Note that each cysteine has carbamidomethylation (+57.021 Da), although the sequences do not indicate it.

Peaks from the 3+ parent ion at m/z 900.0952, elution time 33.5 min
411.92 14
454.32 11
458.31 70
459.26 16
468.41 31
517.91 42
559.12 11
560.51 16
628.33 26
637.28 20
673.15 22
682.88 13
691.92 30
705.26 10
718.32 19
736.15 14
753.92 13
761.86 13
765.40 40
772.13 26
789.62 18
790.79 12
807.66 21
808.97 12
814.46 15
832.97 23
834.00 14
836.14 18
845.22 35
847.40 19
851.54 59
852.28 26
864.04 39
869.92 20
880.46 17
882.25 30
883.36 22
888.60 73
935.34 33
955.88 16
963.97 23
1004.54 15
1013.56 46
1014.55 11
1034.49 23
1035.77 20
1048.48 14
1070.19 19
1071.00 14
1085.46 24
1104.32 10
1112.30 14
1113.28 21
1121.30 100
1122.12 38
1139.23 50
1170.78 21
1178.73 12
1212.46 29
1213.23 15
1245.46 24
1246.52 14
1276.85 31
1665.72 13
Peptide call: RGEDGLHGIVSCTACGQQVNHFQK
Confidence: very strong, 99%
Formula: C111H176N38O37S2
Calculated monoisotopic mass: 2697.2500 Da
Mass error: +5.1 ppm
Intensity explained: 62%
Bonds covered: 18 of 23
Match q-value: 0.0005
Source protein: Transcriptional regulator ATRX (ATRX, P46100)
Taxon: Homo sapiens
Order not shown by the fragments: R1-E3, G5-L6, C12-T13
What each peak is:
m/z 559.12: y4
m/z 673.15: y5
m/z 772.13: y6
m/z 1085.46: y9
m/z 1245.46: y10
m/z 789.62: y13++
m/z 832.97: y14++
m/z 1035.77: y18++
m/z 1178.73: y21++
m/z 458.31: b4
m/z 628.33: b6
m/z 765.40: b7
m/z 411.92: b8++
m/z 935.34: b9
m/z 468.41: b9++
m/z 1034.49: b10
m/z 517.91: b10++
m/z 691.92: b13++
m/z 807.66: b15++
m/z 836.14: b16++
m/z 963.97: b18++
m/z 1013.56: b19++
m/z 1139.23: b21++
m/z 1212.46: b22++
m/z 808.97: b22+++
m/z 1276.85: b23++
m/z 851.54: b23+++
m/z 682.88: b13-H2O++
m/z 718.32: b14-H2O++
m/z 1004.54: b19-H2O++
m/z 882.25: y15++ or y7-H2O
m/z 1121.30: y20++ or b11
m/z 459.26: b4 isotope
m/z 1246.52: y10 isotope

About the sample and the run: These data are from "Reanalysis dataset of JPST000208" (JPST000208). The sample was prepared from Homo sapiens. The peptides come from proteins digested with trypsin. Acquisition instrument: LTQ Orbitrap Velos. Low-resolution MS/MS; allow 0.5 m/z on fragment masses.